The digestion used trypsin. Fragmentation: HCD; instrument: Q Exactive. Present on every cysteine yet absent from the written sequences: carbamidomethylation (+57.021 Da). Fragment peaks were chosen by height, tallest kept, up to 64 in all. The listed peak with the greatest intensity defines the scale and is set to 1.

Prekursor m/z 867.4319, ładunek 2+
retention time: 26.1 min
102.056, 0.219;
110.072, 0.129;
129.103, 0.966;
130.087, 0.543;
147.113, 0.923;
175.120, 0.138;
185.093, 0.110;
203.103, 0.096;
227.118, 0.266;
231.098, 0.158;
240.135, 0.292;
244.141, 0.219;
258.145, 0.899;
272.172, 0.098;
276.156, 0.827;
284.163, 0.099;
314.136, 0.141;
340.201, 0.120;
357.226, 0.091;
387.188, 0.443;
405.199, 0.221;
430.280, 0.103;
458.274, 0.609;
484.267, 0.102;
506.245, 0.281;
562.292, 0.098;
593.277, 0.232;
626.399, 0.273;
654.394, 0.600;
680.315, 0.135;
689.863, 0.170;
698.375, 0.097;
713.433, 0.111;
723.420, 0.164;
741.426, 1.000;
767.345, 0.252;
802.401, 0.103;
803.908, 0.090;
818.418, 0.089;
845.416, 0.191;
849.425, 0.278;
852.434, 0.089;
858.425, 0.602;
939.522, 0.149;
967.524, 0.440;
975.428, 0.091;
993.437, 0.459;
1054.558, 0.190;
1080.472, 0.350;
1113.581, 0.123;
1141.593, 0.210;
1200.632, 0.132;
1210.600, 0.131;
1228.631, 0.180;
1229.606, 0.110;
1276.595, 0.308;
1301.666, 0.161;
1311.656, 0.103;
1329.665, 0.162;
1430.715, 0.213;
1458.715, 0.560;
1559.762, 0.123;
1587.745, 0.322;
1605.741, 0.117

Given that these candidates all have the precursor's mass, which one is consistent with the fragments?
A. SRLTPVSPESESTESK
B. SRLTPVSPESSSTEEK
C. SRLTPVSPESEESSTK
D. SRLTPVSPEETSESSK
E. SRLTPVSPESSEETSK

Option B.

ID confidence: 99%
Annotated peaks: 147.113 y1 | 276.156 y2 | 405.199 y3 | 506.245 y4 | 593.277 y5 | 680.315 y6 | 767.345 y7 | 993.437 y9 | 1080.472 y10 | 1276.595 y12 | 244.141 b2 | 357.226 b3 | 458.274 b4 | 654.394 b6 | 741.426 b7 | 967.524 b9 | 484.267 b9++ | 1054.558 b10 | 1141.593 b11 | 1228.631 b12 | 1329.665 b13 | 1458.715 b14 | 1587.745 b15 | 129.103 y1-H2O | 130.087 y1-NH3 | 258.145 y2-H2O | 387.188 y3-H2O | 975.428 y9-H2O | 227.118 b2-NH3 | 340.201 b3-NH3 | 723.420 b7-H2O | 562.292 b11-H2O++ | 1210.600 b12-H2O | 1311.656 b13-H2O | 430.280 a4 | 626.399 a6 | 713.433 a7 | 939.522 a9 | 1200.632 a12 | 1301.666 a13 | 1430.715 a14 | 1559.762 a15 | 858.425 prec-H2O++ | 185.093 SP internal | 203.103 TE-CO internal | 231.098 TE internal | 284.163 PVS internal | 314.136 SPE internal | 102.056 immonium E